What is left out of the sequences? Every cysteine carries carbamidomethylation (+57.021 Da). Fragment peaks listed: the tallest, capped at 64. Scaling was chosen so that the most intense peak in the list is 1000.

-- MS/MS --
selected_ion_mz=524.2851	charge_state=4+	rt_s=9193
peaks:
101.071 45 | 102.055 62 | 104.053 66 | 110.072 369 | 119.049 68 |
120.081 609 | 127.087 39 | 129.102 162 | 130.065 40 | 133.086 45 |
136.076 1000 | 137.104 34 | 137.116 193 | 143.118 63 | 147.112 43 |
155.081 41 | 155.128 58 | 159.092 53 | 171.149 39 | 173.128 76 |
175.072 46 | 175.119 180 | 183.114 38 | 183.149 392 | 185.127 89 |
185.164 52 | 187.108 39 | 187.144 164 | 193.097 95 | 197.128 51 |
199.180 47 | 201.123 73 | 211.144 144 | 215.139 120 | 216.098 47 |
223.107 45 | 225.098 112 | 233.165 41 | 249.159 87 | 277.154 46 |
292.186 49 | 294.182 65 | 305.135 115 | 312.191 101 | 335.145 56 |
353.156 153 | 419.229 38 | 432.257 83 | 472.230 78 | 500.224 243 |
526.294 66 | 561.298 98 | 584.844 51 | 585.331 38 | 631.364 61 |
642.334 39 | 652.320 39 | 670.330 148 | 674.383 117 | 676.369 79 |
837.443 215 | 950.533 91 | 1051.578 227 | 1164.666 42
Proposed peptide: HSQFLGYPITLYLEKER
Chance of being right: 0.50
Other candidates: HSQFIGYPITLYLEKER (0.50)
Leucine and isoleucine cannot be told apart here.
Measured neutral mass: 2093.111 Da
Peak labels under the best match: imm Q at 101.071; imm E at 102.055; imm H at 110.072; imm F at 120.081; imm Y at 136.076; y_1 at 175.119; internal-PI-CO at 183.149; internal-IT-CO at 187.144; internal-IT-H2O at 197.128; internal-PI at 211.144; internal-IT at 215.139; internal-SQ at 216.098; b_2 at 225.098; internal-LY-CO at 249.159; internal-LY at 277.154; internal-PIT-H2O at 294.182; internal-PIT at 312.191; b_3-H2O at 335.145; b_3 at 353.156; y_6^2+ at 419.229; y_3 at 432.257; a_4 at 472.230; b_4 at 500.224; y_8^2+ at 526.294; y_4 at 561.298; y_10^2+ at 631.364; a_6 at 642.334; b_6-H2O at 652.320; b_6 at 670.330; y_5 at 674.383; y_6 at 837.443; y_7 at 950.533; y_8 at 1051.578; y_9 at 1164.666

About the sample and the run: Source organism: Homo sapiens. The sample: material: breast tumour tissue (FFPE) spiked with super-SILAC mix. Peptides were generated by digestion with trypsin. MS2 fragmentation method: HCD.